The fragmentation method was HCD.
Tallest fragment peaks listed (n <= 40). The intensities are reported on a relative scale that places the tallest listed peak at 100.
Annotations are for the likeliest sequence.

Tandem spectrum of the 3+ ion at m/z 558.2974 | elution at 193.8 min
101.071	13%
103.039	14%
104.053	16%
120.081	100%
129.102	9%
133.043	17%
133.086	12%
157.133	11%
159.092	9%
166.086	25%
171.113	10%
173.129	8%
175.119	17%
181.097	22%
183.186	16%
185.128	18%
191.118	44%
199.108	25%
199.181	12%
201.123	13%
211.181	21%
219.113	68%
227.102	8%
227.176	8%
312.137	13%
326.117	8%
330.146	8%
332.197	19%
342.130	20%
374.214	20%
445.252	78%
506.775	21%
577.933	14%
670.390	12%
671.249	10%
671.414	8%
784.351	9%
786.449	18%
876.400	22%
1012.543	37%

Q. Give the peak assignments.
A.
- y(1), 175.12
- y(3), 374.21
- y(4), 445.25
- y(6), 671.41
- y(7), 786.45
- y(9), 1012.54
- y(9)^2, 506.78
- b(2), 219.11
- b(3), 332.20
- a(2), 191.12
- int. LA-CO, 157.13
- int. PT-CO, 171.11
- int. PT-H2O, 181.10
- int. LA, 185.13
- int. PT, 199.11
- int. LL-CO, 199.18
- int. PE, 227.10
- int. LL, 227.18
- int. PTM-H2O, 312.14
- int. PTM, 330.15
- int. PED, 342.13
- imm. Q, 101.07
- imm. M, 104.05
- imm. F, 120.08

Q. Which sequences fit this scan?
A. AFLPTMPEDLLAQAR (0.99)